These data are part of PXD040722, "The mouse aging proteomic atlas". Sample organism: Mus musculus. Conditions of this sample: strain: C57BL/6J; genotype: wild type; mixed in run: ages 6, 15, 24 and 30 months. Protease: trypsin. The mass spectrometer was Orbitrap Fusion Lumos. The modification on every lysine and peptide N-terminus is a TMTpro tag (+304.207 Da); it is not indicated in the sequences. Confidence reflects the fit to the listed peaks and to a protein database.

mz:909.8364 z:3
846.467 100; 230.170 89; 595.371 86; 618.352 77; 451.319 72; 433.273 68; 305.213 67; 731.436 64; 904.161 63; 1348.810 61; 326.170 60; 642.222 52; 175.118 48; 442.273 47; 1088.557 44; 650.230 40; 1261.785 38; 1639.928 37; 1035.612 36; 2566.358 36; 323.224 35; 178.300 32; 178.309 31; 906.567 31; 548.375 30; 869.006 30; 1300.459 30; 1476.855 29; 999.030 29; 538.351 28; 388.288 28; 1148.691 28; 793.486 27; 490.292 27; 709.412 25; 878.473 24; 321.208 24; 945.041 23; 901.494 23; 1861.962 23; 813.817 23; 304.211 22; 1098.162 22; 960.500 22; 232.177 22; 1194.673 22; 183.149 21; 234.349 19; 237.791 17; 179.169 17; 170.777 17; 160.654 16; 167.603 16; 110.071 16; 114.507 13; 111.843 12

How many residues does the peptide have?
The peptide is 18 residues long.

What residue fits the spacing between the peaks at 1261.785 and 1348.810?
That is a gap of 87.025, so it matches serine (S) (residue mass 87.032).

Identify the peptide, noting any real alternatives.
QGQIDNQYQSLLELGEKR
Chance of being right: 99%

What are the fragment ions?
y1+ at 175.12, y2++ at 304.21, whole tag at 305.21, b1+ at 433.27, b2+ at 490.29, b3+ at 618.35, b4+ at 731.44, y4+ at 793.49, b5+ at 846.47, precursor-NH3+++ at 904.16, y5+ at 906.57, b6+ at 960.50, y14++ at 999.03, y6+ at 1035.61, b7+ at 1088.56, y7+ at 1148.69, y8+ at 1261.79, y9+ at 1348.81, y10+ at 1476.86, y11+ at 1639.93

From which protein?
Isoform 2 of Spectrin alpha chain, non-erythrocytic 1 (Sptan1, P16546-2), residues 1046 to 1063.

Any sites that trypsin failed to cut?
The chain stayed uncut after K17, which makes 1.

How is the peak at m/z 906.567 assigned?
The signal at m/z 906.567 corresponds to y5+, namely the last 5 residues (LGEKR), charge 1+.

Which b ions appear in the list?
b1, b2, b3, b4, b5, b6 and b7.